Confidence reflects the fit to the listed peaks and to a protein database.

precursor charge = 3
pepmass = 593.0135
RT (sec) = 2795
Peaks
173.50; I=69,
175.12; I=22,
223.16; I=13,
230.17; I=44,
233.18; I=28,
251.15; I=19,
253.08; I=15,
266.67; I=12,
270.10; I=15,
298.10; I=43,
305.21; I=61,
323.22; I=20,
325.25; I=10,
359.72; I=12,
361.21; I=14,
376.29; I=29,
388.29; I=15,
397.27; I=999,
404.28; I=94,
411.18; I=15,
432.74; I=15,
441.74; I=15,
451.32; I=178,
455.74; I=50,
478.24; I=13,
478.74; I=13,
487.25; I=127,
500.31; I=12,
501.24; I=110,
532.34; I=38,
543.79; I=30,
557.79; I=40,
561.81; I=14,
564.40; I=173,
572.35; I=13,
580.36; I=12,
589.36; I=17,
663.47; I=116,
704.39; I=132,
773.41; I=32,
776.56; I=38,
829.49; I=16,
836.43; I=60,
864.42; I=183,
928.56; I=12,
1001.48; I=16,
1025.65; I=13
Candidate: (+304.21)-VQGDC(+57.02)HLVLK(+304.21)
Probability: 99%
Chemical formula: C66[13C]14H135N17[15N]4O21S
Monoisotopic mass: 1776.0213 Da
Mass error: -1.5 ppm
Matched intensity: 43%
Protein's organism: Rattus norvegicus
Fragment matches: y1 (451.32) | y2 (564.40) | y3 (663.47) | y4 (776.56) | b1 (404.28) | b2 (532.34) | b3 (589.36) | b4 (704.39) | b5 (864.42) | b6 (1001.48) | b6 2+ (501.24) | b7 2+ (557.79) | a1 (376.29) | a5 (836.43) | internal-C(+57.02)HL (411.18) | cleaved tag (305.21)

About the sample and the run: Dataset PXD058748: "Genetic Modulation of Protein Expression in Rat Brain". Organism: Rattus norvegicus. The proteins had been digested by trypsin. The spectra come from Orbitrap Fusion, and fragmentation was by HCD.